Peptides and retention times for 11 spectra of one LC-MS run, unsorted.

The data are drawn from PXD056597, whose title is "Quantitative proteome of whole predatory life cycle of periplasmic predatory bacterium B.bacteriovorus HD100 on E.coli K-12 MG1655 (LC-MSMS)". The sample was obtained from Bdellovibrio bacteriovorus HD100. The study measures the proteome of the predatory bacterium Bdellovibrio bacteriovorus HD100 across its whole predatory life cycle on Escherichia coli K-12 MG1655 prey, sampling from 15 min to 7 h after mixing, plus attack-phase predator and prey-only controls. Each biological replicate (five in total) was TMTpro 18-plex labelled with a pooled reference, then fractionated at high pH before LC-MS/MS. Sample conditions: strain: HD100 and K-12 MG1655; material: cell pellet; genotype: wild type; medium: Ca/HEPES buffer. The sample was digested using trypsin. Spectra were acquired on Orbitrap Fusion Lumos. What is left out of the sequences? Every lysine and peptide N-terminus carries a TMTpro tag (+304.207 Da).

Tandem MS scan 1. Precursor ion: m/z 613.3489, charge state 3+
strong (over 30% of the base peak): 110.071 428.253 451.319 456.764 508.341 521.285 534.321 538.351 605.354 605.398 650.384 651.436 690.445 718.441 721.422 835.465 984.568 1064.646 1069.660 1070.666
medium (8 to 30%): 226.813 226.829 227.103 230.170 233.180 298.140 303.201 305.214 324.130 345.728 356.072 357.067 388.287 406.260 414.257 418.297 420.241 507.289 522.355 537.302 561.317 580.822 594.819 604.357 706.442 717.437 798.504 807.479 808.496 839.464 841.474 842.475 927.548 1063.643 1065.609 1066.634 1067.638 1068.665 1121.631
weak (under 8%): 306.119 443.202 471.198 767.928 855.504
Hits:
1. TMLANPEATPGK (prob. 99%)
Fragment matches: [(298.14, "PEA internal"), (303.20, "y3^2"), (305.21, "tag ion"), (406.26, "b1"), (451.32, "y1"), (508.34, "y2"), (537.30, "b2"), (605.40, "y3"), (650.38, "b3"), (706.44, "y4"), (721.42, "b4"), (835.47, "b5")]
Looks chimeric with: TQAIHGEFLSK, 3+, precursor 613.69. Ions: b2 534.32, y2 538.35, b3 605.35, y3 651.44, b4 718.44, y4 798.50, b5 855.50, y5 927.55, y6 984.57, y7 1121.63
tR = 57.6 min

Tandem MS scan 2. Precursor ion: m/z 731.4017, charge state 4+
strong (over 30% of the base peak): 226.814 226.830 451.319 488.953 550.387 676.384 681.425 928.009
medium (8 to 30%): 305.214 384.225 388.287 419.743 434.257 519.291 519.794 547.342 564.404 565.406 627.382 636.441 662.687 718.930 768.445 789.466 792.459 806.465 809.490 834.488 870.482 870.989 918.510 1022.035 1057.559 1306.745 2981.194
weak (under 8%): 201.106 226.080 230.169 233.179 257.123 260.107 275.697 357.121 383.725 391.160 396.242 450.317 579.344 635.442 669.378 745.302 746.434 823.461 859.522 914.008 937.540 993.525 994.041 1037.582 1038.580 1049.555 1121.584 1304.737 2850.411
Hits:
1. EIELENKFENMGAQMVK (prob. 99%)
Fragment matches: [(257.12, "GAQ internal"), (260.11, "QM internal"), (275.70, "y2^2"), (305.21, "tag ion"), (391.16, "FEN internal"), (434.26, "b1"), (451.32, "y1"), (547.34, "b2"), (550.39, "y2"), (676.38, "b3"), (681.43, "y3"), (789.47, "b4"), (792.46, "y4-17"), (806.47, "b8^2"), (809.49, "y4"), (823.46, "ENKF internal"), (870.99, "b9^2"), (918.51, "b5"), (928.01, "b10^2"), (937.54, "y6"), (993.53, "b11^2"), (994.04, "y12-18^2"), (1022.04, "b12^2"), (1057.56, "b13^2"), (1121.58, "b14^2")]
tR = 83.1 min

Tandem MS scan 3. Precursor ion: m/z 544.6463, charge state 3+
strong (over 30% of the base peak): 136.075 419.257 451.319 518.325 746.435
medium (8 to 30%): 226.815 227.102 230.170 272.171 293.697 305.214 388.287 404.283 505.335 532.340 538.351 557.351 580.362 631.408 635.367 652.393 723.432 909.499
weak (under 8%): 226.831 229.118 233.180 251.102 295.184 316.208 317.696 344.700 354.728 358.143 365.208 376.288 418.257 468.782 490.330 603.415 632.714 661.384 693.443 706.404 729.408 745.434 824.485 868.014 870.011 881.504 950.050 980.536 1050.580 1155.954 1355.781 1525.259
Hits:
1. VNIDYANSK (prob. 99%)
Fragment matches: [(136.08, "imm. Y"), (229.12, "ID internal"), (305.21, "tag ion"), (317.70, "y3-18^2"), (376.29, "a1"), (404.28, "b1"), (451.32, "y1"), (490.33, "a2"), (518.33, "b2"), (538.35, "y2"), (603.42, "a3"), (631.41, "b3"), (635.37, "y3-17"), (652.39, "y3"), (706.40, "y4-17"), (723.43, "y4"), (729.41, "b4-17"), (746.44, "b4"), (881.50, "a5"), (909.50, "b5"), (980.54, "b6")]
tR = 56.4 min

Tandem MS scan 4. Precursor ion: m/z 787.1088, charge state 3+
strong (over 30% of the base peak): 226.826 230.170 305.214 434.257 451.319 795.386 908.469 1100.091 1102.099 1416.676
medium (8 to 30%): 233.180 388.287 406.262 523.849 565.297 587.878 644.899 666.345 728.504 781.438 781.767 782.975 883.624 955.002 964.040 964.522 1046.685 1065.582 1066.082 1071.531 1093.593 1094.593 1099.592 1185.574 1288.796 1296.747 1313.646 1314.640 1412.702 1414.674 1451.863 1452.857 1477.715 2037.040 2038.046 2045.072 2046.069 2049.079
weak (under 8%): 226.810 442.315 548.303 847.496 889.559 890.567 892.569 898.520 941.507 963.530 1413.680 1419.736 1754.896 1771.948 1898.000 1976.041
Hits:
1. EMTEIYNQYKK (prob. 99%)
Fragment matches: [(305.21, "tag ion"), (406.26, "a1"), (434.26, "b1"), (442.32, "y2^2"), (451.32, "y1"), (523.85, "y3^2"), (565.30, "b2"), (587.88, "y4^2"), (644.90, "y5^2"), (666.35, "b3"), (781.44, "parent-17^3"), (781.77, "parent-17^3 M+1"), (782.98, "y7^2"), (795.39, "b4"), (847.50, "y8^2"), (883.62, "y2"), (908.47, "b5"), (955.00, "b10^2"), (963.53, "y10^2"), (964.04, "y10^2 M+1"), (1046.69, "y3"), (1071.53, "b6"), (1185.57, "b7"), (1288.80, "y5"), (1313.65, "b8"), (1314.64, "b8 M+1"), (1451.86, "y6"), (1452.86, "y6 M+1")]
tR = 63.3 min

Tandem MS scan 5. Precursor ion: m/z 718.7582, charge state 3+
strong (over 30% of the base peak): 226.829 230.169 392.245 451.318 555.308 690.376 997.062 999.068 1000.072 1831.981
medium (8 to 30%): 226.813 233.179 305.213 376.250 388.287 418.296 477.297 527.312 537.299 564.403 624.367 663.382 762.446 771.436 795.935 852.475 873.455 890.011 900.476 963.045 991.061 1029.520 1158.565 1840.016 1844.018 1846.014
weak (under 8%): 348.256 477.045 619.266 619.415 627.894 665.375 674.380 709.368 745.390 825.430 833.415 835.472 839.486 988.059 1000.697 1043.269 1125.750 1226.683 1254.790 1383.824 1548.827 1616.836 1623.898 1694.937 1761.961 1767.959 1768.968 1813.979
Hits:
1. ATFFEEEKLK (prob. 99%)
Fragment matches: [(305.21, "tag ion"), (348.26, "a1"), (376.25, "b1"), (451.32, "y1"), (477.30, "b2"), (564.40, "y2"), (624.37, "b3"), (627.89, "y5^2"), (771.44, "b4"), (795.94, "b8^2"), (839.49, "y8^2"), (852.48, "b9^2"), (890.01, "y9^2"), (900.48, "b5"), (1029.52, "b6"), (1125.75, "y4"), (1158.57, "b7"), (1254.79, "y5"), (1383.82, "y6")]
tR = 71.1 min

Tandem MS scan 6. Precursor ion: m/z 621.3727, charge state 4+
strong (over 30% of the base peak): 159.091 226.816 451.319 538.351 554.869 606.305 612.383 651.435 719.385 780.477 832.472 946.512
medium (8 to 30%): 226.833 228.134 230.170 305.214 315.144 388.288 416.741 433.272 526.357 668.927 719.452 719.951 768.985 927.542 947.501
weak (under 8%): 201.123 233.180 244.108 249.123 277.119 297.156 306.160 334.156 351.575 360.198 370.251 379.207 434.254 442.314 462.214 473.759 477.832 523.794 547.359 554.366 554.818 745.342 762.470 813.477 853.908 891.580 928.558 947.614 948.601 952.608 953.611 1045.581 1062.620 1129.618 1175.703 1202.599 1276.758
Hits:
1. EGDLLNVTLDGPAKK (prob. 99%)
Fragment matches: [(201.12, "VT internal"), (228.13, "LN internal"), (305.21, "tag ion"), (370.25, "y5^3"), (434.25, "b1"), (442.31, "y2^2"), (451.32, "y1"), (477.83, "y3^2"), (526.36, "y4^2"), (554.87, "y5^2"), (606.31, "b3"), (612.38, "y6^2"), (668.93, "y7^2"), (719.39, "b4"), (719.45, "y8^2"), (719.95, "y8^2 M+1"), (768.99, "y9^2"), (832.47, "b5"), (946.51, "b6"), (1045.58, "b7"), (1129.62, "b8-17")]
tR = 74.3 min

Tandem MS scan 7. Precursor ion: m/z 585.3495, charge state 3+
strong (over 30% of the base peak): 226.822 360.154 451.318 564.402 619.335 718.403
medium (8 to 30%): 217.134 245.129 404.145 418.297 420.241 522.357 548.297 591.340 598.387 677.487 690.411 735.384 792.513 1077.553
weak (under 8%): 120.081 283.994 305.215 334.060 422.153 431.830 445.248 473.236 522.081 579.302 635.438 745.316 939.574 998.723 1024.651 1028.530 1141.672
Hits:
1. DQAVPFDLIK (prob. 99%)
Fragment matches: [(120.08, "imm. F"), (217.13, "PF-28 internal"), (245.13, "PF internal"), (305.22, "tag ion"), (360.15, "PFD internal"), (420.24, "b1"), (451.32, "y1"), (473.24, "PFDL internal"), (548.30, "b2"), (564.40, "y2"), (591.34, "a3"), (619.34, "b3"), (677.49, "y3"), (690.41, "a4"), (718.40, "b4"), (792.51, "y4"), (939.57, "y5"), (1077.55, "b7")]
tR = 83.1 min

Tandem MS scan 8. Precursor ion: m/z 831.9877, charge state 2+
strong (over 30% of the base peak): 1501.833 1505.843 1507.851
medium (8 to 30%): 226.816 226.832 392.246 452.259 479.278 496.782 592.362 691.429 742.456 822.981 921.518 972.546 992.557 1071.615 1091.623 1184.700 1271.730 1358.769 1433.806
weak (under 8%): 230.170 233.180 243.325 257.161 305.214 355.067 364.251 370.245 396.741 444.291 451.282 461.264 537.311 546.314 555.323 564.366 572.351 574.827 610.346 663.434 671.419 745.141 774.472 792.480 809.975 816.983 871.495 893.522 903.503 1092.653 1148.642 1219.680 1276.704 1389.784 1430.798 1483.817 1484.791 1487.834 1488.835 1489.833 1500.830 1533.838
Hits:
1. SSLVTEAVGAGLVR (prob. 99%)
Fragment matches: [(257.16, "y2-17"), (305.21, "tag ion"), (364.25, "a1"), (370.25, "y3-17"), (392.25, "b1"), (444.29, "y4"), (451.28, "a2"), (461.26, "b2-18"), (479.28, "b2"), (555.32, "y6-17"), (564.37, "a3"), (572.35, "y6"), (592.36, "b3"), (663.43, "a4"), (671.42, "y7"), (691.43, "b4"), (742.46, "y8"), (774.47, "b5-18"), (792.48, "b5"), (822.98, "parent-18^2"), (871.50, "y9"), (893.52, "a6"), (903.50, "b6-18"), (921.52, "b6"), (972.55, "y10"), (992.56, "b7"), (1071.62, "y11"), (1091.62, "b8"), (1148.64, "b9"), (1184.70, "y12"), (1219.68, "b10"), (1271.73, "y13"), (1276.70, "b11"), (1389.78, "b12")]
tR = 75.5 min

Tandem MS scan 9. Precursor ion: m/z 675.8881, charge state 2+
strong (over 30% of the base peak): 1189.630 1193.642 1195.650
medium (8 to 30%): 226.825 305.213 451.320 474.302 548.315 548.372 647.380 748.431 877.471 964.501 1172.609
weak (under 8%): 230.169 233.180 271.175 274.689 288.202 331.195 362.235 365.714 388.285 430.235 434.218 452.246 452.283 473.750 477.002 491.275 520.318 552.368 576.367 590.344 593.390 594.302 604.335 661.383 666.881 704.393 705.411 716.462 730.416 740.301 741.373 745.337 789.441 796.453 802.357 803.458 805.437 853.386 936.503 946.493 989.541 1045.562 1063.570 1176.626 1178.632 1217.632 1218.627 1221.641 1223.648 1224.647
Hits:
1. GWVTESVIR (prob. 99%)
Fragment matches: [(271.18, "y2-17"), (288.20, "y2"), (305.21, "tag ion"), (362.24, "b1"), (474.30, "y4"), (520.32, "a2"), (548.32, "b2"), (647.38, "b3"), (666.88, "parent-18^2"), (704.39, "y6"), (730.42, "b4-18"), (748.43, "b4"), (803.46, "y7"), (877.47, "b5"), (936.50, "a6"), (946.49, "b6-18"), (964.50, "b6"), (989.54, "y8"), (1045.56, "b7-18"), (1063.57, "b7")]
tR = 67.4 min

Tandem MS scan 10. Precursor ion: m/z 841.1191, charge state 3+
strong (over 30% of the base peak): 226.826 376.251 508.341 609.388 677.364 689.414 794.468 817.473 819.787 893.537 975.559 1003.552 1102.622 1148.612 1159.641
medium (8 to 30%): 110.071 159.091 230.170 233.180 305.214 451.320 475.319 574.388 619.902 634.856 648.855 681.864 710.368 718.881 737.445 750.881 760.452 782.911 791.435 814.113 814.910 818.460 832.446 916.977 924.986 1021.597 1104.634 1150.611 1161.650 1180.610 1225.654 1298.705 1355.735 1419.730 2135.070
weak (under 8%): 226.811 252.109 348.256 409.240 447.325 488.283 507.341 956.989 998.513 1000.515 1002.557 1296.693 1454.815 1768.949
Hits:
1. AVVDAGWVGHGM[+15.9949]QVGQTGK (prob. 99%)
Fragment matches: [(110.07, "imm. H"), (159.09, "imm. W"), (252.11, "GHG internal"), (305.21, "tag ion"), (348.26, "a1"), (376.25, "b1"), (447.33, "a2"), (451.32, "y1"), (475.32, "b2"), (508.34, "y2"), (574.39, "b3"), (609.39, "y3"), (648.86, "b10^2"), (677.36, "b11^2"), (681.86, "y10^2"), (689.41, "b4"), (710.37, "y11^2"), (737.45, "y4"), (750.88, "b12^2"), (760.45, "b5"), (794.47, "y5"), (814.91, "b13^2"), (817.47, "b6"), (819.79, "parent-64^3"), (893.54, "y6"), (916.98, "y15^2"), (956.99, "b16^2"), (975.56, "a7"), (1003.55, "b7"), (1021.60, "y7"), (1102.62, "b8"), (1104.63, "y8-64"), (1150.61, "y8-18"), (1159.64, "b9"), (1161.65, "y9-64"), (1225.65, "y9"), (1296.69, "b10"), (1298.71, "y10-64"), (1355.74, "y11-64"), (1419.73, "y11"), (1768.95, "y15-64")]
tR = 59.0 min

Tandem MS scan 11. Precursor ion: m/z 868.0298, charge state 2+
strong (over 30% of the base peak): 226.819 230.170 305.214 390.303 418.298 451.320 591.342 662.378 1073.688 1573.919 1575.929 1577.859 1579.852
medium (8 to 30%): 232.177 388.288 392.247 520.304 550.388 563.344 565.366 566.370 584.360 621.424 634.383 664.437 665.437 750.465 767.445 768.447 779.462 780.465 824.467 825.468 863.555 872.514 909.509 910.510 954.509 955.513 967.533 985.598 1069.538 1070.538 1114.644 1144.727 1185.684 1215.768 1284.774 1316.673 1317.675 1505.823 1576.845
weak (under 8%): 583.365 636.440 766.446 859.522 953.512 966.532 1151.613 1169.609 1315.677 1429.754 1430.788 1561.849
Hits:
1. SQAAPLLEAVK (prob. 99%)
Fragment matches: [(305.21, "tag ion"), (392.25, "b1"), (451.32, "y1"), (520.30, "b2"), (550.39, "y2"), (563.34, "a3"), (591.34, "b3"), (621.42, "y3"), (634.38, "a4"), (662.38, "b4"), (750.47, "y4"), (859.52, "parent-17^2"), (863.56, "y5"), (872.51, "b6"), (985.60, "b7"), (1073.69, "y7"), (1114.64, "b8"), (1144.73, "y8"), (1185.68, "b9"), (1215.77, "y9")]
tR = 72.6 min